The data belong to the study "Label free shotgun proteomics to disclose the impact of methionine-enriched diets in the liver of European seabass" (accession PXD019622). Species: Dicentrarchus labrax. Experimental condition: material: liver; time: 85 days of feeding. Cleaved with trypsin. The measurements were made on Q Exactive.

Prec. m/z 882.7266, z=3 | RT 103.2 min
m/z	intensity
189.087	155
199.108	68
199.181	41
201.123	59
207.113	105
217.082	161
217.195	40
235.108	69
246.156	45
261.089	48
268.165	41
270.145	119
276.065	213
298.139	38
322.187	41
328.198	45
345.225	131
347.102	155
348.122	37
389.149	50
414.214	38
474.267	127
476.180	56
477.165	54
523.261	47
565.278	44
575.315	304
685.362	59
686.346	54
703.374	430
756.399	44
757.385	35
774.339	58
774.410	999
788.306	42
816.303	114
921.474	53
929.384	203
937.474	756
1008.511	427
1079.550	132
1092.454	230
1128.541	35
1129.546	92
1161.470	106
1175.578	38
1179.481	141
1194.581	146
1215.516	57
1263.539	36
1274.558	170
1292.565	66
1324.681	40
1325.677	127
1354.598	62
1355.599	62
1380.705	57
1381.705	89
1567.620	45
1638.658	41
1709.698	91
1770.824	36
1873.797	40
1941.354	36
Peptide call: SEMEMAHLYSLC(cam)DAAYAQTEVAR
How sure: 0.99
Other possibilities: nothing close
Molecular formula: C111H172N30O39S3 | Precursor mass error: +0.7 ppm | Bond coverage: 18 of 22 | Precursor neutral mass: 2645.158 Da | Order not fixed by the main ion series: S1-E2, M5-H7, A22-R23
Fragment matches: a2 189.087; SL internal 201.123; AY-28 internal 207.113; b2 217.082; AY internal 235.108; y2 246.156; EM internal 261.089; C(cam)D internal 276.065; AHL internal 322.187; y3-17 328.198; y3 345.225; C(cam)DA internal 347.102; b3 348.122; LC(cam)D internal 389.149; HLY internal 414.214; y4 474.267; SLC(cam)D internal 476.180; b4 477.165; y5 575.315; y6-18 685.362; y6-17 686.346; y6 703.374; y7-18 756.399; y7-17 757.385; y7 774.410; a7 788.306; b7 816.303; b8 929.384; y8 937.474; y9 1008.511; y10 1079.550; b9 1092.454; b10-18 1161.470; b10 1179.481; y11 1194.581; b11-18 1274.558; b11 1292.565; y12 1354.598; y12 isotope 1355.599; b13 1567.620; b14 1638.658; b15 1709.698